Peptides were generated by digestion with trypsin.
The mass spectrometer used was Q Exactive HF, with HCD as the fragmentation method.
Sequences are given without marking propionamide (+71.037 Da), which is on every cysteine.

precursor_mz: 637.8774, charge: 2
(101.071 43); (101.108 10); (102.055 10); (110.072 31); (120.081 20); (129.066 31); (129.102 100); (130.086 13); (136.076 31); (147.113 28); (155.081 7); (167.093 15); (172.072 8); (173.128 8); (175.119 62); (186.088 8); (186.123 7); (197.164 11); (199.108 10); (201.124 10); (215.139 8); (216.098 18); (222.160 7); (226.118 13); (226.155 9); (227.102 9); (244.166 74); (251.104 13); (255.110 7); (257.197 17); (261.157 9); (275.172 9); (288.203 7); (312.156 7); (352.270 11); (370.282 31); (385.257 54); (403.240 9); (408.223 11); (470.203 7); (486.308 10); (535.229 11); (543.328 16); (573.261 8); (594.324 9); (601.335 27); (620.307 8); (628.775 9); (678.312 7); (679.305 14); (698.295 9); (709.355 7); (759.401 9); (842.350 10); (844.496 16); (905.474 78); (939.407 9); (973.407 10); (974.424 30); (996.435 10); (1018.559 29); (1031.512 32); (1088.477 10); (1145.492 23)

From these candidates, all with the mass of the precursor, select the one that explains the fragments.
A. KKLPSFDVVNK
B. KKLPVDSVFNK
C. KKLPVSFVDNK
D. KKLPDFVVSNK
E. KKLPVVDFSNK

Pick B, KKLPVDSVFNK. b and y ions with a match: 6 for A, 9 for B, 7 for C, 6 for D and 7 for E.

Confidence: secure, 99%
Labelled peaks: 147.113 y1; 261.157 y2; 408.223 y3; 594.324 y5; 709.355 y6; 905.474 y8; 1018.559 y9; 257.197 b2; 370.282 b3; 129.102 y1-H2O; 130.086 y1-NH3; 352.270 b3-H2O; 101.108 a1; 312.156 int. PVD; 120.081 immonium F